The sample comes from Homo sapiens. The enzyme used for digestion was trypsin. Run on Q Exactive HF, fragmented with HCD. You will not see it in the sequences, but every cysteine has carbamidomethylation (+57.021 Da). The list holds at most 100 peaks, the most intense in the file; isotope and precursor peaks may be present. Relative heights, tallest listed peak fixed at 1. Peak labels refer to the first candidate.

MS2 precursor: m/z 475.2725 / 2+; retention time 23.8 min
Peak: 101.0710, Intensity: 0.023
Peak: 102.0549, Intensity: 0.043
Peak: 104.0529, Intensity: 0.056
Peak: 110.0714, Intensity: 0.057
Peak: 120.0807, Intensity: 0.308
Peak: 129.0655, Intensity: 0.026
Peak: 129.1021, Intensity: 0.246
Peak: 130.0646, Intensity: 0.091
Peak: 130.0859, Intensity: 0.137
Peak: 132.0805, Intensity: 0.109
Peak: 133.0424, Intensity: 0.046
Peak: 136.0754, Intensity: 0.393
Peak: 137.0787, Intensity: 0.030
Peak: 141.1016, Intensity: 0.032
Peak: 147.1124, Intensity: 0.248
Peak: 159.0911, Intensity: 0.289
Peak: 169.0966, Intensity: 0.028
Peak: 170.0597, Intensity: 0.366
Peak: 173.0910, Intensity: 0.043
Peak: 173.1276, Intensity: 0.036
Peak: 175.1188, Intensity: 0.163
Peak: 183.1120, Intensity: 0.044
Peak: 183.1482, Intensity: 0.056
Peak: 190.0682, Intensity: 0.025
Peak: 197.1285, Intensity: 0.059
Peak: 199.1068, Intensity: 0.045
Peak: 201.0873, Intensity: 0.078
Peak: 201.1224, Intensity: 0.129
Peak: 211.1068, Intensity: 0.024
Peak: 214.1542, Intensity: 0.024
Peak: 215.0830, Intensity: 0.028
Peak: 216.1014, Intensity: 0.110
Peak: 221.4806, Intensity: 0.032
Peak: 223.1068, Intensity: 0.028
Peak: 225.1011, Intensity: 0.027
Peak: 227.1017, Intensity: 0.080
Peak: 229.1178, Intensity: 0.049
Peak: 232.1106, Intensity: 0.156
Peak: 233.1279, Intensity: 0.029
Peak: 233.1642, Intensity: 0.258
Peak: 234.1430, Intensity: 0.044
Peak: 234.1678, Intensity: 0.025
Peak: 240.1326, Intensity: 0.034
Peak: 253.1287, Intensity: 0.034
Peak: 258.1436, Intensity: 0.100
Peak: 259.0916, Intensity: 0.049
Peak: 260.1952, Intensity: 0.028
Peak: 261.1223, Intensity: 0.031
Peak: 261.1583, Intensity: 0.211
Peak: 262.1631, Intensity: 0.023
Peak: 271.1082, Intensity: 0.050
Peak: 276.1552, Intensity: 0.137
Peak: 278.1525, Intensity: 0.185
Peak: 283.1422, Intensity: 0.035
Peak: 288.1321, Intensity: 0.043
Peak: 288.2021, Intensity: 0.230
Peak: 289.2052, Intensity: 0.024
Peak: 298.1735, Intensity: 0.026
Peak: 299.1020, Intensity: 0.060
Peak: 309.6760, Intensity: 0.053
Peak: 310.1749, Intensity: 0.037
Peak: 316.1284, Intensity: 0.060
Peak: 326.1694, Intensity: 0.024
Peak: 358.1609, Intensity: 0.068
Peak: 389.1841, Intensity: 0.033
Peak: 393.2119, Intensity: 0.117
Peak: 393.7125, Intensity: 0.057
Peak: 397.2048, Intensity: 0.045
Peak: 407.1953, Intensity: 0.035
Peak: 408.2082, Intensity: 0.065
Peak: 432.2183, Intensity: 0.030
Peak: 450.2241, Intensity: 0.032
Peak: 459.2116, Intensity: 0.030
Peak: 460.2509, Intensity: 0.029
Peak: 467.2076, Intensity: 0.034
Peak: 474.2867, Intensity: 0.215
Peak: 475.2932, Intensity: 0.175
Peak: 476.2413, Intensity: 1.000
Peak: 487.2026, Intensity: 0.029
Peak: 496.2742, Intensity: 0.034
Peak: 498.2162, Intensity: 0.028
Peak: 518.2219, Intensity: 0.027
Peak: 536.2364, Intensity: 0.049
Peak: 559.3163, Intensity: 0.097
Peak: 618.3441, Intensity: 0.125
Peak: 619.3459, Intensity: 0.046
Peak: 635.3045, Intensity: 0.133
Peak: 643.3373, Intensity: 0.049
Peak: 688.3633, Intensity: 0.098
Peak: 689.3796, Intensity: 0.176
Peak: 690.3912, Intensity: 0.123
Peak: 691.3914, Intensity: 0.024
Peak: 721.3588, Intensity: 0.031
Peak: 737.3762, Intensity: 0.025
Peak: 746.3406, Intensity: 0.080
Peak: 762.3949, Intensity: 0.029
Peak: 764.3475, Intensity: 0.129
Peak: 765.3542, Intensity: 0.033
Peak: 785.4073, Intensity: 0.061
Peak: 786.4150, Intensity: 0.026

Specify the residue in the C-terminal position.
Residue: lysine (K).

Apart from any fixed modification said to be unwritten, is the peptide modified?
Modifications to report: none.

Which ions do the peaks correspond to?
120.0807,F immonium
129.1021,y1-H2O
130.0859,y1-NH3
147.1124,y1
233.1642,a2
234.1430,y2
234.1678,a2 M+1
261.1583,b2
262.1631,b2 M+1
298.1735,internal PIS
309.6760,y6^2+
310.1749,y6^2+ M+1
408.2082,y4
618.3441,y6
619.3459,y6 M+1
689.3796,y7

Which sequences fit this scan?
FLAPISSSK
Conf.: 98%

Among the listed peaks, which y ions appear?
y1, y2, y4, y6 and y7.

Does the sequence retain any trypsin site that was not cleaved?
There are none.